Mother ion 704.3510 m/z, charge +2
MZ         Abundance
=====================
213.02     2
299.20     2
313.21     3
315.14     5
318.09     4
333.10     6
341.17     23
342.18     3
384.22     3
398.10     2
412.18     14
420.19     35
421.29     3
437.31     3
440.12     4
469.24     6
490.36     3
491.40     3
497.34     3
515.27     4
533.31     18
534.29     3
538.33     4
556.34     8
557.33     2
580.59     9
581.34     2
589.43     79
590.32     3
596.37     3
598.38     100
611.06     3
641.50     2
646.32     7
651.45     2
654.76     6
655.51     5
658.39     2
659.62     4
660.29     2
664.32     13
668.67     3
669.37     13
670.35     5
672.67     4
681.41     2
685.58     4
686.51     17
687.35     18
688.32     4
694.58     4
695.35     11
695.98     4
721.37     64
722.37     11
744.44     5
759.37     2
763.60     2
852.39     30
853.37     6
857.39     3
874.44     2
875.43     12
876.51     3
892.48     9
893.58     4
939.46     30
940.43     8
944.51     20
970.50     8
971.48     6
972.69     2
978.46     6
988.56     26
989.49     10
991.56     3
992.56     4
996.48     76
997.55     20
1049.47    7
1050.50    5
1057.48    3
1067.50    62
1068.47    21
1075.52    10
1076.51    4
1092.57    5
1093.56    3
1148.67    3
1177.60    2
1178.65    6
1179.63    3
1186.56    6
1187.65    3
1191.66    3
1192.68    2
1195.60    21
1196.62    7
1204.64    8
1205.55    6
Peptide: VIQAGSMGMISEGK
Confidence in the match: 99%
Other contenders: none found
Modifications: none
Molecular formula: C58H102N16O20S2
Precursor error: -1.7 ppm
Bond coverage: 11 of 13
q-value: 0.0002
Observed mass: 1406.687 Da
Residues the ladder does not order: V1-I2, G13-K14
Assignments:
333.10 → y3
420.19 → y4
533.31 → y5
664.32 → y6
721.37 → y7
852.39 → y8
939.46 → y9
996.48 → y10
1067.50 → y11
1195.60 → y12
598.38 → y12^2
341.17 → b3
412.18 → b4
469.24 → b5
556.34 → b6
687.35 → b7
744.44 → b8
875.43 → b9
988.56 → b10
1075.52 → b11
1204.64 → b12
315.14 → y3-H2O
515.27 → y5-H2O
978.46 → y10-H2O
1049.47 → y11-H2O
1177.60 → y12-H2O
589.43 → y12-H2O^2
538.33 → b6-H2O
669.37 → b7-H2O
857.39 → b9-H2O
970.50 → b10-H2O
1057.48 → b11-H2O
1186.56 → b12-H2O
313.21 → a3
384.22 → a4
695.35 → precursor-H2O^2
421.29 → y4+i
557.33 → b6+i
688.32 → b7+i
722.37 → y7+i
853.37 → y8+i
876.51 → b9+i
940.43 → y9+i
989.49 → b10+i
997.55 → y10+i
1068.47 → y11+i
1076.51 → b11+i
1196.62 → y12+i
1205.55 → b12+i

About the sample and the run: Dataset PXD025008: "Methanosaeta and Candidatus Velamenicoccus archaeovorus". The sample: run type: fraction series; organism: Methanosaeta and Candidatus Velamenicoccus archaeovorus (enrichment culture); material: cells; medium: methanogenic medium with limonene as carbon source; extract: 10 000 S pellet (10kS cells); fraction: gel slice 02. Enzyme: trypsin. MS2 spectra: CID, acquired on LTQ Orbitrap Velos. Fragment masses are of low resolution, good to about 0.5 m/z.